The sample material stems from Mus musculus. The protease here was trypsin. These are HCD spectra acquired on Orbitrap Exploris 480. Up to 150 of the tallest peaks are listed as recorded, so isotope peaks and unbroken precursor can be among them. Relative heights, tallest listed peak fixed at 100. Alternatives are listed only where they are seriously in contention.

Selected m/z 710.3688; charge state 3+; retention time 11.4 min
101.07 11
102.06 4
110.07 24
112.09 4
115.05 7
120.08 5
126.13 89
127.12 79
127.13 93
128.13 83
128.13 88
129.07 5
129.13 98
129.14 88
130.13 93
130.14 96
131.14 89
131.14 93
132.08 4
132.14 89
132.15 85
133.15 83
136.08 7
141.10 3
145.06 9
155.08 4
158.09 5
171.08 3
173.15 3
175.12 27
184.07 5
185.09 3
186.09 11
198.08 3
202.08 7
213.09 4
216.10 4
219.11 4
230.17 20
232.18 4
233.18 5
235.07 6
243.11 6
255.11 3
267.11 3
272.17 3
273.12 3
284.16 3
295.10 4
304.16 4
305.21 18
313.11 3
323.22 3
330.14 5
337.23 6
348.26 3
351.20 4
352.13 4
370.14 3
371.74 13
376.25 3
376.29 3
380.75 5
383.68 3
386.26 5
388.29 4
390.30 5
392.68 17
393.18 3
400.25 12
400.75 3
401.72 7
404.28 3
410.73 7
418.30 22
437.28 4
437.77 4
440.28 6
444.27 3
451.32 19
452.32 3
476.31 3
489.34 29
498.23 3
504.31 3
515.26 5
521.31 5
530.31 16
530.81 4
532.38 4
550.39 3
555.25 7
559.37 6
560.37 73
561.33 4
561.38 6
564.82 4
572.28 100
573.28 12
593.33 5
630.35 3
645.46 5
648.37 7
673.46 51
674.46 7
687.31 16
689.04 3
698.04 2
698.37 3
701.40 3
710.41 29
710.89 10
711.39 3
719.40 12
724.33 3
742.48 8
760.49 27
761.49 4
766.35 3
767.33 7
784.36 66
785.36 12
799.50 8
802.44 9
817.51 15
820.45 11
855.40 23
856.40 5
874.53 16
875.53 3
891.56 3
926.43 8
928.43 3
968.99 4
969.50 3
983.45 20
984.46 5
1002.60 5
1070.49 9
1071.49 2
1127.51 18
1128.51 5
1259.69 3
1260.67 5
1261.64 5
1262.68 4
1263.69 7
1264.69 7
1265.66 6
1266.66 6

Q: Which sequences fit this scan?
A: (tmtpro)-LAALSGGQGSGAAPDGPNER
ID confidence: confident
Not ruled out: n/a

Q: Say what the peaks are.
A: immonium Q (101.07), immonium E (102.06), immonium R-NH3 (112.09), GG internal (115.05), tag reporter (126.13), tag reporter (127.12), tag reporter (127.13), tag reporter (128.13), tag reporter (128.13), GA internal (129.07), tag reporter (129.13), tag reporter (129.14), tag reporter (130.13), tag reporter (130.14), tag reporter (131.14), tag reporter (131.14), tag reporter (132.14), tag reporter (132.15), tag reporter (133.15), SG internal (145.06), GP internal (155.08), y1-NH3 (158.09), y1 (175.12), SGG-H2O internal (184.07), PD-CO internal (185.09), GQ internal (186.09), SGG internal (202.08), PD internal (213.09), SGA internal (216.10), GGQ internal (243.11), QGS-H2O internal (255.11), QGS internal (273.12), y2 (304.16), tag ion (305.21), SGGQ internal (330.14), y7-H2O++ (383.68), a1 (390.30), y7++ (392.68), y7++ isotope (393.18), b1 (418.30), b2 (489.34), y4-NH3 (498.23), y4 (515.26), a3 (532.38), y5-NH3 (555.25), b3 (560.37), b3 isotope (561.38), y5 (572.28), y5 isotope (573.28), a4 (645.46), b4 (673.46), b4 isotope (674.46), y6 (687.31), b5-H2O (742.48), b5 (760.49), b5 isotope (761.49), y7-H2O (766.35), y7-NH3 (767.33), y7 (784.36), y7 isotope (785.36), b6-H2O (799.50), b6 (817.51), y8 (855.40), y8 isotope (856.40), b7 (874.53), b7 isotope (875.53), y9 (926.43), y10 (983.45), y10 isotope (984.46), b8 (1002.60), y11 (1070.49), y11 isotope (1071.49), y12 (1127.51), y12 isotope (1128.51)

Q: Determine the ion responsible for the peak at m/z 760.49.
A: Peak m/z 760.49 -> b5: the first 5 residues (LAALS), charge 1+.

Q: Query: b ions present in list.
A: b1, b2, b3, b4, b5, b6, b7 and b8.

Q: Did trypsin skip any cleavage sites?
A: Count: 0.